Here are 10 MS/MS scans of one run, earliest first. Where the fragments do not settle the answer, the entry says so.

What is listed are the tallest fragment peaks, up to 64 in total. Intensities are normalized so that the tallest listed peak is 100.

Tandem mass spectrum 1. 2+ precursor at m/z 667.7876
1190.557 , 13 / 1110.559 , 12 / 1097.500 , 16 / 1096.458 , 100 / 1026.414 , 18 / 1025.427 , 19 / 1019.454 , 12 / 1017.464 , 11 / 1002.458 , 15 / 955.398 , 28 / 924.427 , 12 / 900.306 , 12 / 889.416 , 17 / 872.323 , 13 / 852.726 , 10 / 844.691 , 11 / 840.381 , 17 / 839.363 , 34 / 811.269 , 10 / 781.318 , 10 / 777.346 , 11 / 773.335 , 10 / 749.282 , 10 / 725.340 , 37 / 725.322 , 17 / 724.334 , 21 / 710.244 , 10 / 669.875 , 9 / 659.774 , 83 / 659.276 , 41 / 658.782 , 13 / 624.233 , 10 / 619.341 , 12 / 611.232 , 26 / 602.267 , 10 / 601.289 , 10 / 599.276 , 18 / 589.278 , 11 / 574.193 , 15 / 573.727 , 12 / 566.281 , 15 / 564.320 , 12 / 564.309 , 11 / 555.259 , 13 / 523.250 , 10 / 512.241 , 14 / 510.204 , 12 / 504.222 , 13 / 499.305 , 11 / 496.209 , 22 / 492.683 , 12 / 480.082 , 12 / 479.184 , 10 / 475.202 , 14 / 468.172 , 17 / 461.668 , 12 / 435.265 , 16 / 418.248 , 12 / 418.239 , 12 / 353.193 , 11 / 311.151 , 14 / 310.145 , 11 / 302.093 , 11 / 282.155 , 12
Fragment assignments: none made
What it could be: not identified

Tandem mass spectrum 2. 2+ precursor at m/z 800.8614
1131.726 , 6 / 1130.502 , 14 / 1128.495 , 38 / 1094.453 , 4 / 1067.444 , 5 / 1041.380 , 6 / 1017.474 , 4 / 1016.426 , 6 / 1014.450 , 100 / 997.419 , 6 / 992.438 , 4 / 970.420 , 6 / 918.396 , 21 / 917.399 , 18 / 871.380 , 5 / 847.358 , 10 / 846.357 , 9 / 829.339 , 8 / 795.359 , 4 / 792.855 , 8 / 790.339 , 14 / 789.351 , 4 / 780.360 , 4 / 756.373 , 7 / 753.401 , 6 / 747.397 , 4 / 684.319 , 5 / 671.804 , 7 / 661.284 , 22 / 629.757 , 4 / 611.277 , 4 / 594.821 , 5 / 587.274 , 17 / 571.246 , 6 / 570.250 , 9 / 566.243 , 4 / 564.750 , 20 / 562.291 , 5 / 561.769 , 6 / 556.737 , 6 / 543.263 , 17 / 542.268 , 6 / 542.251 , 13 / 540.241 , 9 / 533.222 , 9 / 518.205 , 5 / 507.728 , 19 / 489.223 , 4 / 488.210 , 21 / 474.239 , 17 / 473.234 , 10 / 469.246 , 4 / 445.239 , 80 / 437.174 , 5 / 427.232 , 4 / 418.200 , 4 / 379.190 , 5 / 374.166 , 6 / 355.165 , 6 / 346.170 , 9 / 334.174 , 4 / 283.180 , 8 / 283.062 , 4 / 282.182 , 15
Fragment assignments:
418.200: y3
533.222: y4
661.284: y5
789.351: y6
846.357: y7
917.399: y8
1014.450: y9
507.728: y9²⁺
1128.495: y10
564.750: y10²⁺
473.234: b4
587.274: b5
684.319: b6
829.339: y7-NH3
997.419: y9-NH3
570.250: b5-NH3
795.359: b8-NH3
282.182: a3
445.239: a4
374.166: int. D(-h2o)LY
488.210: int. D(-h2o)LYN
918.396: y8 13C
What it could be: {"VD(-h2o)LYNPAGQQDQDR": "85%", "other": "15%"}
PTMs: dehydration on D2
Calculated monoisotopic mass: 1599.7277 Da
Mass error: -12.2 ppm
Share of listed intensity explained: 61%

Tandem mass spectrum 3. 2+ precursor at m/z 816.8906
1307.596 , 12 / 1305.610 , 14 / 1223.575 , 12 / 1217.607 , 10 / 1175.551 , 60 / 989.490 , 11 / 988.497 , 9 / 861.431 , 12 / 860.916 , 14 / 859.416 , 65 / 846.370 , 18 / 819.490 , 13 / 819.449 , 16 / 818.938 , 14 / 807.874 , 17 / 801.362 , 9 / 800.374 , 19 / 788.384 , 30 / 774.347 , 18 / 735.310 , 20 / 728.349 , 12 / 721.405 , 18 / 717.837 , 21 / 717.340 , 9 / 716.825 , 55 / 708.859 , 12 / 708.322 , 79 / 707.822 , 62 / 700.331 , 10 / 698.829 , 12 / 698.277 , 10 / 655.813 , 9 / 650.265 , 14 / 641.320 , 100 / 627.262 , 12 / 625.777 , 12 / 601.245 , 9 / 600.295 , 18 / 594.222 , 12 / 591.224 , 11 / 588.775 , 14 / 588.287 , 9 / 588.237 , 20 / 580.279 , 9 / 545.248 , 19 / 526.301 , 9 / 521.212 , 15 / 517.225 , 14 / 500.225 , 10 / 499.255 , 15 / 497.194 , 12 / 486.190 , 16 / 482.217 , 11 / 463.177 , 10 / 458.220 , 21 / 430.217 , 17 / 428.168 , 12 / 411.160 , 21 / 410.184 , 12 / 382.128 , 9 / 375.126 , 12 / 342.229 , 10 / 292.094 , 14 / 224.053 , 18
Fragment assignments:
526.301: y4
641.320: y5
788.384: y6
859.416: y7
430.217: y7²⁺
1175.551: y10
588.287: y10²⁺
716.825: y12²⁺
458.220: b4
545.248: b5
774.347: b7
707.822: y12-H2O²⁺
708.322: y12-NH3²⁺
735.310: b13-NH3²⁺
807.874: prec-H2O²⁺
382.128: int. DEH
463.177: int. AFDE
What it could be: {"SIQESTQAFDEHLK": "99%"}
PTMs: none
Calculated monoisotopic mass: 1631.7791 Da
Mass error: -7.6 ppm
Share of listed intensity explained: 49%

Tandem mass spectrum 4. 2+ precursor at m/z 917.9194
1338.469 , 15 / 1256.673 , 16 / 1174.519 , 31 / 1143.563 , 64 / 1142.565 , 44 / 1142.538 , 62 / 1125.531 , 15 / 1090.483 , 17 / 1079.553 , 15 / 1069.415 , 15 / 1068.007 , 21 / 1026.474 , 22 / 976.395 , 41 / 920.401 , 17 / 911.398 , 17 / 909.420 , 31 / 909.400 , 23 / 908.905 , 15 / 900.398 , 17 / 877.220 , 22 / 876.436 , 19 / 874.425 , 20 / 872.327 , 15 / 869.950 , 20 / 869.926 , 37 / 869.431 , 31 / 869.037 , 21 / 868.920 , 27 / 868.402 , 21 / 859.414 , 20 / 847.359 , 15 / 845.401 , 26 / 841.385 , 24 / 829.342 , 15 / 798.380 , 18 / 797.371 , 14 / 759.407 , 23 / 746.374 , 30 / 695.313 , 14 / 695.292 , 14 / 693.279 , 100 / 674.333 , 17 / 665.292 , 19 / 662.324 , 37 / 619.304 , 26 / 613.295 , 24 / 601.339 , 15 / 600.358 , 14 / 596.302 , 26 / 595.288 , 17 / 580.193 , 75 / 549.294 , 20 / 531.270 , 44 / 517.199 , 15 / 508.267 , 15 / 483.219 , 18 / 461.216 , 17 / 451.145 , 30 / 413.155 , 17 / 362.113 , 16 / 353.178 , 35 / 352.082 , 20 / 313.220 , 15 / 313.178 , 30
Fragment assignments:
531.270: y5
746.374: y7
1142.565: y11
352.082: b3
580.193: b5
693.279: b6
847.359: b8
976.395: b9
1125.531: y11-NH3
353.178: b4-H3PO4
829.342: b8-H2O
868.920: prec-H3PO4²⁺
908.905: prec-H2O²⁺
909.420: prec-NH3²⁺
909.400: prec-H2O²⁺ 13C
What it could be: {"S(ph)PSVELPGEIQSPSAEK": "60%", "SPS(ph)VELPGEIQSPSAEK": "5%", "other": "35%"}
The peaks do not settle the modification site.

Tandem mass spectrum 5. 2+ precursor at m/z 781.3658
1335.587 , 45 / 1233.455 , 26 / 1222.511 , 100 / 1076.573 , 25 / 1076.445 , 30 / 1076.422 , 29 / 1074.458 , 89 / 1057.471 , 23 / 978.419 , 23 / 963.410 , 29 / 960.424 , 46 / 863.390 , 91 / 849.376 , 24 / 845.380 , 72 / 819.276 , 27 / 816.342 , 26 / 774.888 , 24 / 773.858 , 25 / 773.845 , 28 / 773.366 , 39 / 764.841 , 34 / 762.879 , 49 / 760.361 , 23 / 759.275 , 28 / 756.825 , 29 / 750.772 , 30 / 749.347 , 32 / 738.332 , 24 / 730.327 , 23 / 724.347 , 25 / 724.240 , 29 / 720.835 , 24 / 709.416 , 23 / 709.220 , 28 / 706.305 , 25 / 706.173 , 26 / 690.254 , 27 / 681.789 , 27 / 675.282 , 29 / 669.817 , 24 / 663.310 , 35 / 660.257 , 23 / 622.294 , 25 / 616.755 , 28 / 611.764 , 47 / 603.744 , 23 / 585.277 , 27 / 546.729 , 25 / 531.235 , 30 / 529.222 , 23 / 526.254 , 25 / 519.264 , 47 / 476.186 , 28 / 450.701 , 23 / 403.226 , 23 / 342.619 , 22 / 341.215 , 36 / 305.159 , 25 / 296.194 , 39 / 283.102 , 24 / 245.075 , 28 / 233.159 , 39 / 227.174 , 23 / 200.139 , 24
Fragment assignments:
519.264: y4
749.347: y6
863.390: y7
960.424: y8
1074.458: y9
724.347: y12²⁺
341.215: b3
845.380: y7-H2O
529.222: y9-NH3²⁺
200.139: a2
What it could be: {"NLLFND(-h2o)NTEC(cam)LAR": "70%", "NLLFNDNT(-h2o)EC(cam)LAR": "10%", "NLLFNDNTE(-h2o)C(cam)LAR": "5%", "other": "15%"}
The peaks do not settle the modification site.

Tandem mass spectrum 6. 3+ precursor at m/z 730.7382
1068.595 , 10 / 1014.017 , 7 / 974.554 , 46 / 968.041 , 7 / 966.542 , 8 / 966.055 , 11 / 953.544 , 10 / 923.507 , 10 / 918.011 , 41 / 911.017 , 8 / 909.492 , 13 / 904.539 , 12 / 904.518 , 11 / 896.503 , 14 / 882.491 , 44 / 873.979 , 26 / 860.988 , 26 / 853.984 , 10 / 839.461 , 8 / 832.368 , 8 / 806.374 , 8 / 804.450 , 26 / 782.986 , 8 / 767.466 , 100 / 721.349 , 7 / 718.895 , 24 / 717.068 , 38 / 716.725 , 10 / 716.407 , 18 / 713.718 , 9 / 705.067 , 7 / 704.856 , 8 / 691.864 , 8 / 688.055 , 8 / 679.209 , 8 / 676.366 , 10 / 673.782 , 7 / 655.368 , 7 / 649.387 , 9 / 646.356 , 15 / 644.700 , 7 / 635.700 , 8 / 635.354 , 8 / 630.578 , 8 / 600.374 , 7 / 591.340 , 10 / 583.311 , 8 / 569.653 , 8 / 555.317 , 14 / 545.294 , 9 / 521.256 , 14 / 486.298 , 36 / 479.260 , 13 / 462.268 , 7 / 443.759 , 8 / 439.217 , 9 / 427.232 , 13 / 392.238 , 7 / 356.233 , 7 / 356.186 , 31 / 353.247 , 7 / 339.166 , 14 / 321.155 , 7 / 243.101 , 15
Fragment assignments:
486.298: y4
767.466: y7
904.539: y8
718.895: y12²⁺
804.450: y13²⁺
853.984: y14²⁺
918.011: y16²⁺
974.554: y17²⁺
356.186: b3
427.232: b4
583.311: b6
882.491: b8
443.759: y8-H2O²⁺
646.356: y11-NH3²⁺
873.979: y15-NH3²⁺
909.492: y16-NH3²⁺
966.055: y17-NH3²⁺
339.166: b3-NH3
What it could be: {"NQLAGVK(carb)QQLYHPALPTLR": "85%", "other": "15%"}
PTMs: carbamylation on K7
Calculated monoisotopic mass: 2189.2069 Da
Mass error: -6.5 ppm
Share of listed intensity explained: 51%

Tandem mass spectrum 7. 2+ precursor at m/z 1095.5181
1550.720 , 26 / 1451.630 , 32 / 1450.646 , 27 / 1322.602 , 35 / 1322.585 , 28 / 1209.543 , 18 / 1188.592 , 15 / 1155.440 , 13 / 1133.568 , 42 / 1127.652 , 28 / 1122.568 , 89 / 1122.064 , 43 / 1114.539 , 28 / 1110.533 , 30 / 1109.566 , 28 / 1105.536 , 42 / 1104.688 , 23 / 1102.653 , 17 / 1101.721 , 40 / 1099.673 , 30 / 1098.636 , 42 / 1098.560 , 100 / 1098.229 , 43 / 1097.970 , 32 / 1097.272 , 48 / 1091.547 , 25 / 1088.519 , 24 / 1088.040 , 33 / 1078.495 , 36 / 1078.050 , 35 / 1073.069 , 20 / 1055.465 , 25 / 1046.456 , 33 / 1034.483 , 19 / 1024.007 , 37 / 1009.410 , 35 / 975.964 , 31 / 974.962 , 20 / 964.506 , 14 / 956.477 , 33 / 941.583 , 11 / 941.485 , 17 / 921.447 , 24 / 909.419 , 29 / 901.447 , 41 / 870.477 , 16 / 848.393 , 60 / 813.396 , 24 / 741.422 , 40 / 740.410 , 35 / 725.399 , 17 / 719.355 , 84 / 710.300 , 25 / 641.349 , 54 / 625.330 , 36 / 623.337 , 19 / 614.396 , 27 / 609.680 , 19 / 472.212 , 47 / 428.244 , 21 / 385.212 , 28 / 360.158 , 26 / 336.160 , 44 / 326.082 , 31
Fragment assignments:
719.355: y6
848.393: y7
1322.585: y11
1450.646: y12
641.349: b6
740.410: b7
909.419: y16-NH3²⁺
623.337: b6-H2O
964.506: b9-H2O
What it could be: {"ELLGDIVQNC(cam)SLEDSQIEK": "90%"}
PTMs: carbamidomethylation on C10
Calculated monoisotopic mass: 2189.0522 Da
Mass error: -13.9 ppm
Share of listed intensity explained: 17%

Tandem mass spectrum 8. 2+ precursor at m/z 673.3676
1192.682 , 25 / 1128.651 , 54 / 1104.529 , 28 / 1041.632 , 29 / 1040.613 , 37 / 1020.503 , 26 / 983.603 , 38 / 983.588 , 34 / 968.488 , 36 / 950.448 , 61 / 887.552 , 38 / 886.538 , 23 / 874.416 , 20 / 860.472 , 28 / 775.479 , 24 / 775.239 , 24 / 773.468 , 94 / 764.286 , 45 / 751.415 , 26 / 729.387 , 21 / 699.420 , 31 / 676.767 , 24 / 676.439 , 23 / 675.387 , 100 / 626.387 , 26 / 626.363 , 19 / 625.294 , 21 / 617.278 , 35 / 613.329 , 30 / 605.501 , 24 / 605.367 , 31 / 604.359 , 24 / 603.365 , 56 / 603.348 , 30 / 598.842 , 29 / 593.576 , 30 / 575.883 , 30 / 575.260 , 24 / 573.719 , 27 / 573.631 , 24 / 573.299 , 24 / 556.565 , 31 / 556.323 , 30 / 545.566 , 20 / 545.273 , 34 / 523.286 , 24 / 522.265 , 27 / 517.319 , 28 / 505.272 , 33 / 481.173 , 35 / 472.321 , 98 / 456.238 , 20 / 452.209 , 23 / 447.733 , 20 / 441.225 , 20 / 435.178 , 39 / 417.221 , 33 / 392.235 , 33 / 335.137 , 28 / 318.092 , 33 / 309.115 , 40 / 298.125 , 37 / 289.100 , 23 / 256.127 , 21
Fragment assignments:
472.321: y4
603.365: y5
773.468: y7
886.538: y8
983.603: y9
1040.613: y10
874.416: b9
598.842: y12-H2O²⁺
What it could be: {"MSSGPLVAMILAR": "99%"}
PTMs: none
Calculated monoisotopic mass: 1344.7258 Da
Mass error: -3.8 ppm
Share of listed intensity explained: 19%

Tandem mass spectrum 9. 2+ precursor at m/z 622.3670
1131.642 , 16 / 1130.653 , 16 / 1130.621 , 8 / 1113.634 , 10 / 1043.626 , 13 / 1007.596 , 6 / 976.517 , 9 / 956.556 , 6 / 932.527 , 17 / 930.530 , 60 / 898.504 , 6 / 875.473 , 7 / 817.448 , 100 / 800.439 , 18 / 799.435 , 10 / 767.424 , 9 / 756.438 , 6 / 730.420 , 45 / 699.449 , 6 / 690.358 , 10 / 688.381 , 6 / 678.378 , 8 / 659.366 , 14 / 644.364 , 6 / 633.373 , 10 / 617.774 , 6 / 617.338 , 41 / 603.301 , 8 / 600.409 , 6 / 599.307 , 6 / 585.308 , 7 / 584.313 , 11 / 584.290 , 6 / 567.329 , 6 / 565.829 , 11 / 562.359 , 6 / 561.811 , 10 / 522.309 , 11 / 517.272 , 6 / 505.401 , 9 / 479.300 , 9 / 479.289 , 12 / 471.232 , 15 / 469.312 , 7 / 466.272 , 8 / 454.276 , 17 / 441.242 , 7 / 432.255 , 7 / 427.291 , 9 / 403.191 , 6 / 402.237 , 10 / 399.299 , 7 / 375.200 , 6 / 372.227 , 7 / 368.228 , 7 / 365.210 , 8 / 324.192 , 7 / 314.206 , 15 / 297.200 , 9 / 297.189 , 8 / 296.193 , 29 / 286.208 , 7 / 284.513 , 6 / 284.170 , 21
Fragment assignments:
284.170: y2
454.276: y4
617.338: y5
730.420: y6
817.448: y7
930.530: y8
1043.626: y9
522.309: y9²⁺
1130.653: y10
565.829: y10²⁺
314.206: b3
427.291: b4
799.435: y7-H2O
800.439: y7-NH3
1113.634: y10-NH3
296.193: b3-H2O
286.208: a3
471.232: int. YGIH
What it could be: {"LSLLSLYGIHK": "99%"}
PTMs: none
Calculated monoisotopic mass: 1242.7336 Da
Mass error: -11.4 ppm
Share of listed intensity explained: 55%

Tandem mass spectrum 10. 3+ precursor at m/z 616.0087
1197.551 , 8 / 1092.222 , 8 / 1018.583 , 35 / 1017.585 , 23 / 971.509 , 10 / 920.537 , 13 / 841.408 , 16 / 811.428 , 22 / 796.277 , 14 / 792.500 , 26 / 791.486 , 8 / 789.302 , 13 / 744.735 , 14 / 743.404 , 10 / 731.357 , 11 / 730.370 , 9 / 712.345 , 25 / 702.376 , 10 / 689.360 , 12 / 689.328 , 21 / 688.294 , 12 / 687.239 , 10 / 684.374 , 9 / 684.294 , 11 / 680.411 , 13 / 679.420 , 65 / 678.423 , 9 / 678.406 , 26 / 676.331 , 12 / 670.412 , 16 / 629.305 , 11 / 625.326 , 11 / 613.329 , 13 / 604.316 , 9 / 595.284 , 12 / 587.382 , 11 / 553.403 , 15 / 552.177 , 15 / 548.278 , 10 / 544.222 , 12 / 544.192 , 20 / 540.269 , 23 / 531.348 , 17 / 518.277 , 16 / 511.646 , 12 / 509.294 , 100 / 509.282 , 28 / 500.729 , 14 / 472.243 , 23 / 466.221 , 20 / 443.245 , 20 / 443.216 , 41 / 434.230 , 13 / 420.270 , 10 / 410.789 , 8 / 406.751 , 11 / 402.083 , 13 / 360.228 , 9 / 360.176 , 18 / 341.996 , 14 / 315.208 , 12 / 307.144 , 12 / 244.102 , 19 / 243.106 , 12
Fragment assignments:
531.348: y5
678.423: y6
791.486: y7
920.537: y8
1017.585: y9
509.294: y9²⁺
443.216: b4
730.370: b7
625.326: b6-H2O
712.345: b7-H2O
811.428: b8-H2O
702.376: a7
What it could be: {"TVNQVTSVPELFLTAVK": "90%"}
PTMs: none
Calculated monoisotopic mass: 1845.0248 Da
Mass error: -11.1 ppm
Share of listed intensity explained: 26%

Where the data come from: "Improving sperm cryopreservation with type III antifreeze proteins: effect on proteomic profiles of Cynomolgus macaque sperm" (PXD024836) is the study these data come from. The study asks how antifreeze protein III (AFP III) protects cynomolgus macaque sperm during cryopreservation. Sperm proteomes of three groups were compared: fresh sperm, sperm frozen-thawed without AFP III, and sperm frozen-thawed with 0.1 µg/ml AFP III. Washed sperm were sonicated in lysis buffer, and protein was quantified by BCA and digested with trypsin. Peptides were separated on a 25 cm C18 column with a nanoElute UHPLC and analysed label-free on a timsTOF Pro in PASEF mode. Peptides were produced with trypsin as the protease. Note that the instrument was timsTOF Pro.